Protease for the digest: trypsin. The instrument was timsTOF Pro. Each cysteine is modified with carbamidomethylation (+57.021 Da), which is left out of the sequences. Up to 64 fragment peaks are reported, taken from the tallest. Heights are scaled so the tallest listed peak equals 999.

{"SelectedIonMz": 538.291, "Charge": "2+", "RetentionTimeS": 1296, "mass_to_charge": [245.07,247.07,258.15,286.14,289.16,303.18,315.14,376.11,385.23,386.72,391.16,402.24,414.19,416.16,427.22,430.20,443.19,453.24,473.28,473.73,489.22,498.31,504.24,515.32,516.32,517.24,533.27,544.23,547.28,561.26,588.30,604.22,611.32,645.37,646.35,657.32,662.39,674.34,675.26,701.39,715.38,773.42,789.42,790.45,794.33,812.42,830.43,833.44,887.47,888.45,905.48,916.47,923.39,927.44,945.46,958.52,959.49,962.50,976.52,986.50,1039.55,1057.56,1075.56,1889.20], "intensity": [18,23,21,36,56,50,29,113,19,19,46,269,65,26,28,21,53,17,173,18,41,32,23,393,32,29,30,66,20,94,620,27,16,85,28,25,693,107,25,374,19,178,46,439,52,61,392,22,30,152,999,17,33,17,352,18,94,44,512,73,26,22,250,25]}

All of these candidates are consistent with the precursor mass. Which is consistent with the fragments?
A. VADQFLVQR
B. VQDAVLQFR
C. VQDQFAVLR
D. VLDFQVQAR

(A)
Matched fragment ions of the b and y series: 13 for A, 3 for B, 1 for C and 3 for D.

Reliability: high, 99%
Fragment matches:
303.18	y2
402.24	y3
515.32	y4
662.39	y5
790.45	y6
905.48	y7
453.24	y7^2
976.52	y8
286.14	b3
414.19	b4
561.26	b5
674.34	b6
773.42	b7
645.37	y5-NH3
887.47	y7-H2O
888.45	y7-NH3
959.49	y8-NH3
544.23	b5-NH3
657.32	b6-NH3
533.27	a5
646.35	a6
391.16	int DQF
504.24	int DQFL